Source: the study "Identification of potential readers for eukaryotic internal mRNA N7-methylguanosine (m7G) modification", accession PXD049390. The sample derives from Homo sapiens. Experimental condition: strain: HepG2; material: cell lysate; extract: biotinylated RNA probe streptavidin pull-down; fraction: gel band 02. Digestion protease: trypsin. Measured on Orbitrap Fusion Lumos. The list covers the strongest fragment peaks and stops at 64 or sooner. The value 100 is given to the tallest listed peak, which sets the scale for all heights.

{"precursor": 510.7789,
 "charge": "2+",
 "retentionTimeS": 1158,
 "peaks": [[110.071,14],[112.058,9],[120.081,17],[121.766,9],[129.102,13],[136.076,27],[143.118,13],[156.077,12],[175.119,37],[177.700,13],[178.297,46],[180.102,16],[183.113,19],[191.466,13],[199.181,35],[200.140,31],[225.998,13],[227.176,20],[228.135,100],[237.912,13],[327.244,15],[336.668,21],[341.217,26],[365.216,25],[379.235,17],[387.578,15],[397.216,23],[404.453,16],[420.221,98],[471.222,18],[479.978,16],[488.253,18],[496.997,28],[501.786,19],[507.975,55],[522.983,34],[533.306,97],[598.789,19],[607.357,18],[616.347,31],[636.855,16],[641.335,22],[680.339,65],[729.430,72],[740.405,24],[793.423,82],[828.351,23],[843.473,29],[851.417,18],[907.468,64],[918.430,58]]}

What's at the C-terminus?
The residue is arginine (R).

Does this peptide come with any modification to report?
Yes. Modification entry: oxidation on M4.

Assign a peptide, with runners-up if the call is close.
INLM(+15.99)IGSTR, near certain, 99%

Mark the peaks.
- y1, 175.119
- a2, 200.140
- b2, 228.135
- b3, 341.217
- y7-64^2+, 365.216
- y7^2+, 397.216
- y4, 420.221
- b4-17, 471.222
- b4, 488.253
- y5, 533.306
- b6-17, 641.335
- y6, 680.339
- y7-64, 729.430
- y7, 793.423
- y8-64, 843.473
- y8, 907.468

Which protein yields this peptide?
ATP-dependent RNA helicase A (DHX9, Q08211), residues 1146 to 1154.

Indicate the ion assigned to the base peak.
Peak m/z 228.135 -> b2: the first 2 residues (IN), charge 1+.

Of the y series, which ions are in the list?
y1, y4, y5, y6, y7 and y8.